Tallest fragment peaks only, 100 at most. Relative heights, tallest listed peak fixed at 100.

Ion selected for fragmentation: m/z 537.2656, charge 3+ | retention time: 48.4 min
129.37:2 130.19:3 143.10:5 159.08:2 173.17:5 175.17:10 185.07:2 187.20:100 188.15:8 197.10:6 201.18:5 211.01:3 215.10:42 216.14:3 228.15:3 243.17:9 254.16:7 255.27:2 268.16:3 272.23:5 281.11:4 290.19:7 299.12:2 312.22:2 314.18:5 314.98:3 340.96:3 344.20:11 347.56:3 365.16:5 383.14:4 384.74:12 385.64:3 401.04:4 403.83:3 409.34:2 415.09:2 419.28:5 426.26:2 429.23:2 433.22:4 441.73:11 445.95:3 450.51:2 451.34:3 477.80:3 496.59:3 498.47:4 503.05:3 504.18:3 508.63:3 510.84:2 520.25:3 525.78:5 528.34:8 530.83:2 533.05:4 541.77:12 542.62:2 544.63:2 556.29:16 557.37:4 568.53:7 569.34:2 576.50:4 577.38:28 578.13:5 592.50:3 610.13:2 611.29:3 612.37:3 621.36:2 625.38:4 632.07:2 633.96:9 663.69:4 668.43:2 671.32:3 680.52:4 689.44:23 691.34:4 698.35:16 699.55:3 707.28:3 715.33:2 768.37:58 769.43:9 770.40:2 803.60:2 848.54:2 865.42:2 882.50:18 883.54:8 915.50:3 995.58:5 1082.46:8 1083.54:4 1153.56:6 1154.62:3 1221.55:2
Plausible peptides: {"TIELASLNPDHEDR": "99%"}
Modified residues: none
Formula: C67H108N20O26
Monoisotopic mass: 1608.7744 Da
Mass error: +0.4 ppm
Share of listed intensity explained: 64%
Source protein: DNA-binding protein (BK022_08630, A0A1S1P7D0)
Position in protein: 179-192
Protein's organism: Methylorubrum extorquens
Order not fixed by the main ion series: T1-I2
Marked peaks:
y1 175.17
a2 187.20
b2 215.10
y2 290.19
b3 344.20
y6^2 384.74
y3 419.28
y7^2 441.73
b5 528.34
y9^2 541.77
y4 556.29
y4 13C 557.37
y10^2 577.38
y11^2 633.96
y5 671.32
y12-H2O^2 689.44
y12^2 698.35
y6 768.37
y6 13C 769.43
y7 882.50
y7 13C 883.54
y8 995.58
y9 1082.46
y9 13C 1083.54
y10 1153.56
y10 13C 1154.62

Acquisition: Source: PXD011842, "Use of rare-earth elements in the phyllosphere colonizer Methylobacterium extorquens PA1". The sample originates from Methylorubrum extorquens PA1. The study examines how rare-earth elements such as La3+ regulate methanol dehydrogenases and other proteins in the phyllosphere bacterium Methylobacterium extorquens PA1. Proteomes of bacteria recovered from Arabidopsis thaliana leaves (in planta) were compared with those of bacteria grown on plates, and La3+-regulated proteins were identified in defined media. Recorded for this sample: strain: PA1; material: bacterial cells; setting: in planta (Arabidopsis thaliana phyllosphere). Digestion enzyme: trypsin. Acquisition details: instrument Orbitrap Fusion, fragmentation HCD. Low-resolution MS/MS; allow 0.5 m/z on fragment masses.